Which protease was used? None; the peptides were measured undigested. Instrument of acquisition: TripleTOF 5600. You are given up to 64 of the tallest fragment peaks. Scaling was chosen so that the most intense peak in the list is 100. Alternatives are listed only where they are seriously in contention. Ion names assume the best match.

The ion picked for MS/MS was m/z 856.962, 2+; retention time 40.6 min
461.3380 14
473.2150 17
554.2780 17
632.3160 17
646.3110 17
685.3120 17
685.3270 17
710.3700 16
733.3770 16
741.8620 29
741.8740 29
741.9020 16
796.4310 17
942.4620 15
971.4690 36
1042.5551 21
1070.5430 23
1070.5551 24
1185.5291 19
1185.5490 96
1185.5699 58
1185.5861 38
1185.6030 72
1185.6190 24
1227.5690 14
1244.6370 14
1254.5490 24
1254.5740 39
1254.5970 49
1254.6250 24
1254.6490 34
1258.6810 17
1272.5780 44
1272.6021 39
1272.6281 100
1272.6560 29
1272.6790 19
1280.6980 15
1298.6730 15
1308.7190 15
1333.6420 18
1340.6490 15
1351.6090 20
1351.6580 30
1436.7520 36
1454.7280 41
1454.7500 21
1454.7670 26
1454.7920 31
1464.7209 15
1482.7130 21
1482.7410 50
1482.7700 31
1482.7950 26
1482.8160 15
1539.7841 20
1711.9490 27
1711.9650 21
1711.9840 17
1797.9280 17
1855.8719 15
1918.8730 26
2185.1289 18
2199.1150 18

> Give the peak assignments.
y11 1258.6810, b5 554.2780, b6 +R 710.3700, b8 +NF 971.4690, b9 +V 1070.5551, b10 +D 1185.5861, b11 +S 1272.6021, b12++ +P 685.3270, b13 +I 1482.7410, b13++ 741.8740, b11-H2O 1254.5970, b12-H2O 1351.6580, b13-H2O 1464.7209, b13-NH3++ 733.3770, a9 1042.5551, a13 1454.7500

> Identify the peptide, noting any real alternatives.
GPNWVRNFVDSPIIV
How sure: 0.99

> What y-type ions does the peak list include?
y11.

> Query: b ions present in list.
b5, b6, b8, b9, b10, b11, b12 and b13.

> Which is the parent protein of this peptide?
Lysosomal acid glucosylceramidase (GBA1, P04062), residues 429 to 443.

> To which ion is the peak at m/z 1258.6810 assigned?
The peak at m/z 1258.6810 is assigned to y11, which represents the last 11 residues (VRNFVDSPIIV), charge 1+.